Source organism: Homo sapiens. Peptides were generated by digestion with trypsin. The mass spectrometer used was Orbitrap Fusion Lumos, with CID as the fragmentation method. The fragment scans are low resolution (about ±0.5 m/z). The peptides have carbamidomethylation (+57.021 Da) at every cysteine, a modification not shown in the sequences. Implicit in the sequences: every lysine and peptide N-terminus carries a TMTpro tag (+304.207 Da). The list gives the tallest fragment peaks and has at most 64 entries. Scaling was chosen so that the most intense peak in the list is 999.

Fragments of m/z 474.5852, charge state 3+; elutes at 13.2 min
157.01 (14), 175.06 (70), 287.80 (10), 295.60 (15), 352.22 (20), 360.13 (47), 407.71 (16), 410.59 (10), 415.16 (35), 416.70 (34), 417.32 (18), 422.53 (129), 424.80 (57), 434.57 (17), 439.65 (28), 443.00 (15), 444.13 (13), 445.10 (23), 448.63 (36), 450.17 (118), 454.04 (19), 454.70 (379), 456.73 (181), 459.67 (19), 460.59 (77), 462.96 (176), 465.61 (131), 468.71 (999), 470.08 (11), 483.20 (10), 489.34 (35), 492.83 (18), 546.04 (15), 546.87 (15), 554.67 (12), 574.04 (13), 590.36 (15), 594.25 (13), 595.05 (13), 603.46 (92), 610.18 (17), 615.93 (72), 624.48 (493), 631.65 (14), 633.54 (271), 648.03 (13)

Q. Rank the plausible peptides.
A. REEEENRR
Confidence: 0.98

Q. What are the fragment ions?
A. 175.06 y1 | 445.10 y3 | 352.22 y5++ | 360.13 b3++ | 424.80 b4++ | 489.34 b5++ | 624.48 b7++ | 468.71 precursor-H2O+++

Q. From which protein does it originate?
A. Troponin T, cardiac muscle (TNNT2, P45379), residues 169 to 176.

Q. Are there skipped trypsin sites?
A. Number missed: 2, directly after R1 and R7.